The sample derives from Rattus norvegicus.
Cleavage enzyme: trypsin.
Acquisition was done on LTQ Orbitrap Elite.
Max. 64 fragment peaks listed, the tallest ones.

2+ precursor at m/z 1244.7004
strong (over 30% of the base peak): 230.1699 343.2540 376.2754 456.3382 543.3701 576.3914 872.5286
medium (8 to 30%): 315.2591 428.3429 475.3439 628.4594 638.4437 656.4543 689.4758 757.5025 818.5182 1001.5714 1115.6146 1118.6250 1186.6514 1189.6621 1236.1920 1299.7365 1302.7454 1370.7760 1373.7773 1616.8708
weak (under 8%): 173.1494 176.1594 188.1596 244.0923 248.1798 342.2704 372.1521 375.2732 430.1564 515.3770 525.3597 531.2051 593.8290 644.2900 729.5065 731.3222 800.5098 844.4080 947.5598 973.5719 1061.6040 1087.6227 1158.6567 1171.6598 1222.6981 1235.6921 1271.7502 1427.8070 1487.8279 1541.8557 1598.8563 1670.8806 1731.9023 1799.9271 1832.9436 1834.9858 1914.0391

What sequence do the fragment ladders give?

Given a precursor m/z of 1244.7004 and a charge of 2+, the neutral mass equals 2487.386 Da.

Start at 19.018 (water plus a proton) and follow the y series from the C-terminus:
y1 376.2754: +357.2576 = K(+229.16)
y2 475.3439: +99.0685 = V
y3 576.3914: +101.0475 = T
y4 689.4758: +113.0844 = L/I
y5 818.5182: +129.0424 = E
y6 947.5598: +129.0416 = E
y7 1061.6040: +114.0442 = N
y8 1118.6250: +57.0210 = G
y9 1189.6621: +71.0371 = A
y10 1302.7454: +113.0833 = L/I
y11 1373.7773: +71.0319 = A
y12 1487.8279: +114.0506 = N
y13 1616.8708: +129.0429 = E
y14 1731.9023: +115.0315 = D
y15 1832.9436: +101.0413 = T
Final y -> MH+: 655.45 = a gap that this step does not resolve

b-ion ladder, read starting at the N-terminus, from a single proton (1.007):
b1 343.2540: +342.2467 = L/I with the terminal +229.16
b2 456.3382: +113.0842 = L/I
b3 543.3701: +87.0319 = S
b4 656.4543: +113.0842 = L/I
b5 757.5025: +101.0482 = T
b6 872.5286: +115.0261 = D
b7 1001.5714: +129.0428 = E
b8 1115.6146: +114.0432 = N
b9 1186.6514: +71.0368 = A
b10 1299.7365: +113.0851 = L/I
b11 1370.7760: +71.0395 = A
b(n) 1670.8806: +300.1046 = a gap that may be H + Y, or N + W (this step gives no order)
b(n) 1799.9271: +129.0465 = E

Answer: the peptide is [+229.1629]-LISLTDENALAGNEELTVK[+229.1629], with calculated mass 2487.384 Da. These steps cannot tell L from I.

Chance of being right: 99%
Fragment annotation: 230.1699 -> tag ion | 343.2540 -> b1 | 376.2754 -> y1 | 543.3701 -> b3 | 456.3382 -> b2 | 872.5286 -> b6 | 576.3914 -> y3 | 1186.6514 -> b9 | 475.3439 -> y2 | 1189.6621 -> y9 | 1118.6250 -> y8 | 315.2591 -> a1 | 656.4543 -> b4 | 1115.6146 -> b8 | 689.4758 -> y4 | 1299.7365 -> b10 | 1001.5714 -> b7 | 1370.7760 -> b11 | 757.5025 -> b5 | 428.3429 -> a2 | 1236.1920 -> precursor-NH3^2 | 1302.7454 -> y10 | 818.5182 -> y5 | 628.4594 -> a4 | 1616.8708 -> y13 | 638.4437 -> b4-H2O | 1373.7773 -> y11 | 1061.6040 -> y7 | 947.5598 -> y6 | 525.3597 -> b3-H2O | 1487.8279 -> y12 | 1799.9271 -> b15 | 1731.9023 -> y14 | 1832.9436 -> y15 | 1235.6921 -> precursor-H2O^2 | 1158.6567 -> a9 | 973.5719 -> a7 | 1087.6227 -> a8 | 244.0923 -> EN internal | 515.3770 -> a3 | 430.1564 -> DENA internal | 1598.8563 -> y13-H2O | 1670.8806 -> b14 | 372.1521 -> AGNE internal | 800.5098 -> y5-H2O | 729.5065 -> a5 | 1171.6598 -> y9-H2O